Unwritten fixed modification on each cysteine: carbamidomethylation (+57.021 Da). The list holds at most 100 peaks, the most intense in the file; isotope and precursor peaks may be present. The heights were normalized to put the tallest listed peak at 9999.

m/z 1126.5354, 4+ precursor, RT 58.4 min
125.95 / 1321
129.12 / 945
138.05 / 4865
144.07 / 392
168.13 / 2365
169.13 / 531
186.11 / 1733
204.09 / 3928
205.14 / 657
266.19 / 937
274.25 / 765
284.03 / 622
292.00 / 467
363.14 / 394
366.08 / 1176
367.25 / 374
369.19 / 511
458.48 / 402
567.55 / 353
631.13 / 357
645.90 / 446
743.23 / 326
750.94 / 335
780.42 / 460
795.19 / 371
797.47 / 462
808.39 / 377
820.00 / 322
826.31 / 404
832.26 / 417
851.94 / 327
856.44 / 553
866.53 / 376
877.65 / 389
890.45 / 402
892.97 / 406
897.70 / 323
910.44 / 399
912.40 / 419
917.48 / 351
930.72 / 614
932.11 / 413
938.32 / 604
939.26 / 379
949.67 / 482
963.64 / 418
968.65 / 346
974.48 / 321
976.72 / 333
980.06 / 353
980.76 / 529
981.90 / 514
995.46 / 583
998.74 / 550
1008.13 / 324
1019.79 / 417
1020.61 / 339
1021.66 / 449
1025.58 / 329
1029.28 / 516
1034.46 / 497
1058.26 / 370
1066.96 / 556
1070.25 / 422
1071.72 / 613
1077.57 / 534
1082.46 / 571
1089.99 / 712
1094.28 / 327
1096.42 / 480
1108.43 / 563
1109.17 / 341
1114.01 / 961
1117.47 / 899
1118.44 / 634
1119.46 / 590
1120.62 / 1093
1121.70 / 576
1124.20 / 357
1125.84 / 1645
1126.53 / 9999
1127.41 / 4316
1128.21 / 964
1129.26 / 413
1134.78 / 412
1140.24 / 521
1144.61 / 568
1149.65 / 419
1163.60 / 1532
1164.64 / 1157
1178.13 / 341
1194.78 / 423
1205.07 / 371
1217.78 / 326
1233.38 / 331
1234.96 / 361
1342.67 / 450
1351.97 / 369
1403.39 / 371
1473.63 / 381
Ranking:
1. LKECCEKPLLEKSHCIAEVEN(+0.98)DEMPADLPSLAADFVESK [tentative, 55%]
2. LKECCEKPLLEKSHCIAEVENDEMPADLPSLAADFVESK picked at isotope +1 [speculative, 15%]
3. none of these [speculative, 30%]
Neutral mass: 4502.112 Da
Interpreted peaks (first sequence): 363.14: y3; 795.19: y7; 866.53: y8; 1163.60: y11; 780.42: y15++; 910.44: y17++; 1025.58: y19++; 1089.99: y20++; 963.64: y26+++; 186.11: b3++; 266.19: b4++; 808.39: b13++; 1342.67: b22++; 129.12: y1-H2O; 1164.64: y11 13C

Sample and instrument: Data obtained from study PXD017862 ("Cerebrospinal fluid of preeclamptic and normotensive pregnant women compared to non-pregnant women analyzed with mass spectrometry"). Biological source: Homo sapiens. The digestion used trypsin. MS2 spectra: HCD, acquired on Orbitrap Fusion Lumos. Expect fragment mass errors of up to 0.5 m/z.